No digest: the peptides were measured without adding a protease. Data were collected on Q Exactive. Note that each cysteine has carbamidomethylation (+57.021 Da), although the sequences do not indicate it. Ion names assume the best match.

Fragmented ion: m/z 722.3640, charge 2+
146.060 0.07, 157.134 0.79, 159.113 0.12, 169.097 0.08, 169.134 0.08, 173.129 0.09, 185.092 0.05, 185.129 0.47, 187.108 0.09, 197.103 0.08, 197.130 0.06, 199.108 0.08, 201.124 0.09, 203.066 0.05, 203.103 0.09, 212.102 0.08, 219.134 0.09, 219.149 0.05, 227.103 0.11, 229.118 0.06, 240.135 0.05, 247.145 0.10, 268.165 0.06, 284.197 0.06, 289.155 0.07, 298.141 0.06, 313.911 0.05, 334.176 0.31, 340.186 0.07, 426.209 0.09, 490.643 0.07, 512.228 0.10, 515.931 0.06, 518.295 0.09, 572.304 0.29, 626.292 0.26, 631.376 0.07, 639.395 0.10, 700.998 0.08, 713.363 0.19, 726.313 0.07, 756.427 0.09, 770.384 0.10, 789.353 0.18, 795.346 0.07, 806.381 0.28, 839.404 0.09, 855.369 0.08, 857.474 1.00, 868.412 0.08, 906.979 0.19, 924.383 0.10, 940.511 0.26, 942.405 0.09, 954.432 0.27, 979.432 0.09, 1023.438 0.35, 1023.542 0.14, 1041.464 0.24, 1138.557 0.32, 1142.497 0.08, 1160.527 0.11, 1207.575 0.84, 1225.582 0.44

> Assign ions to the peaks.
- 157.134: a2+
- 185.129: b2+
- 201.124: y2-H2O+
- 212.102: int. GPG
- 219.134: y2+
- 284.197: b3+
- 713.363: b6+
- 770.384: b7+
- 868.412: y9+
- 1138.557: b11+
- 1160.527: y11+
- 1207.575: b12-H2O+
- 1225.582: b12+

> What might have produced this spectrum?
1. AIVEYHGPGVDSIS: very likely

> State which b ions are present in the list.
b2, b3, b6, b7, b11 and b12.

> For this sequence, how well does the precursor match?
With a calculated m/z of 722.3594, the error comes to +6.4 ppm.

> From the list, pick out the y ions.
y2, y9 and y11.